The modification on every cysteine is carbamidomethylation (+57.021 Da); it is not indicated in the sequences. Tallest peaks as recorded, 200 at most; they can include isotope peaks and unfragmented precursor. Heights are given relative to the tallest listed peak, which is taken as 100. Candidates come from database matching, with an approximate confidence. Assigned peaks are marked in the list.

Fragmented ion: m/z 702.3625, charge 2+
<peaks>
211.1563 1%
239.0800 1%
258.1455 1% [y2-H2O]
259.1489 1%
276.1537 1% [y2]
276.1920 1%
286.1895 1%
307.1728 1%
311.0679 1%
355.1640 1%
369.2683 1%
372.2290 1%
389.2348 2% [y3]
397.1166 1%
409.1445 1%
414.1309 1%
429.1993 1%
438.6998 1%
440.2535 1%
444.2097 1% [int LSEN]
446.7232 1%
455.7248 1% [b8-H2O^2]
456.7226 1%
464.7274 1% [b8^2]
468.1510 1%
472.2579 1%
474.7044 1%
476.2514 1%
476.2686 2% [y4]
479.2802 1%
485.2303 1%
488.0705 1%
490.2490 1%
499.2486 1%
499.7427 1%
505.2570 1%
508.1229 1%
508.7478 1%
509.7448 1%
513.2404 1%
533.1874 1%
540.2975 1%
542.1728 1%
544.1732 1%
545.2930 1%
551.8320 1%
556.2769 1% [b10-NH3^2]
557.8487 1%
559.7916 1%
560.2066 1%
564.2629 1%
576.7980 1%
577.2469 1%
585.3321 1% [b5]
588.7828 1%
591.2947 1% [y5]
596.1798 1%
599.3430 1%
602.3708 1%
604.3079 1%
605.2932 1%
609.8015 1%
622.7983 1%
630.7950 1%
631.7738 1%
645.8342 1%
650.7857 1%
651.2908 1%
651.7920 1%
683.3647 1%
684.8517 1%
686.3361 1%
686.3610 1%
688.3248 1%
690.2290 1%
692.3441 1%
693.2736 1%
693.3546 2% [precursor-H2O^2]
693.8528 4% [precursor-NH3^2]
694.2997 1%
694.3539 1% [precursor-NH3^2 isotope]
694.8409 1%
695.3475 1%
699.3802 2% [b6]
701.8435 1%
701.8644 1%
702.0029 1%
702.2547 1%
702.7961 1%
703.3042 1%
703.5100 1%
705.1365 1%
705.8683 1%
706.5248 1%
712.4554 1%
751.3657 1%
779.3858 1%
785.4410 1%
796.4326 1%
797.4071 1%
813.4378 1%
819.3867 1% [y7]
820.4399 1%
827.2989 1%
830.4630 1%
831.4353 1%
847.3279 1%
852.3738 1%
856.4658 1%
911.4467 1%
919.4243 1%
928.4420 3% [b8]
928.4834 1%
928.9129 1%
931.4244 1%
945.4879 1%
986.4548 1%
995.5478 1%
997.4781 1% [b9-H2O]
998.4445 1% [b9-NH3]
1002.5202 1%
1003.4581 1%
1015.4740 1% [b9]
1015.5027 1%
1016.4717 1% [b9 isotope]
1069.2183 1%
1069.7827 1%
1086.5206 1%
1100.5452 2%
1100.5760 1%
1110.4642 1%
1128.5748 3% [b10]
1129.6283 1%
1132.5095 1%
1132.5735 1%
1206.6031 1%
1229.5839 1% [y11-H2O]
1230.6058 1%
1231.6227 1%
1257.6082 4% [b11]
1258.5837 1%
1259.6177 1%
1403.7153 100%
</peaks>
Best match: RVLSENNDSLEK (very high)
Modifications: none; Formula: C57H98N18O23; Calculated mass: 1402.7052 Da; Cleavages seen: 7 of 11; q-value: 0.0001; Protein match: DUF72 domain-containing protein (CCNA_03207, A0A0H3CBQ6); Taxon: Caulobacter vibrioides; Measured neutral mass: 1402.710 Da; Order taken from the database: R1-E5

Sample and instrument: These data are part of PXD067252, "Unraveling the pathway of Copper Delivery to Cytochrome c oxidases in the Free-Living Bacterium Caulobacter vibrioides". The origin of the sample is Caulobacter vibrioides NA1000. Sample conditions: strain: NA1000; material: whole cells. Proteolysis was carried out with trypsin. Instrument of acquisition: timsTOF Pro.